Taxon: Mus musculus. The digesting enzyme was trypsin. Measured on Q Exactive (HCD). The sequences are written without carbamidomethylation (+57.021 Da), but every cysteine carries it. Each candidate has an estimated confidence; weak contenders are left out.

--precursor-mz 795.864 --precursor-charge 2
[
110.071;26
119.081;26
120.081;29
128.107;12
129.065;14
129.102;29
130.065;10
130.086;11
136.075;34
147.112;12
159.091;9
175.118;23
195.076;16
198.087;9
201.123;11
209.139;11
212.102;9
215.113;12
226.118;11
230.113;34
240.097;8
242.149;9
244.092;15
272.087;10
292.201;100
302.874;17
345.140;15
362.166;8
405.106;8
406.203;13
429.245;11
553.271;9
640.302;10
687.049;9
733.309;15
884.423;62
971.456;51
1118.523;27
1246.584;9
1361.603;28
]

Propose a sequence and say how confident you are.
TQDQFSPFSFSSGR
Probability correct: 0.99
Not ruled out: none in contention

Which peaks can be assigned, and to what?
120.081 (imm(F)) | 175.118 (y1) | 212.102 (b2-H2O) | 215.113 (y2-NH3) | 230.113 (b2) | 244.092 (QD internal) | 345.140 (b3) | 406.203 (y4) | 553.271 (y5) | 640.302 (y6) | 884.423 (y8) | 971.456 (y9) | 1118.523 (y10) | 1246.584 (y11) | 1361.603 (y12)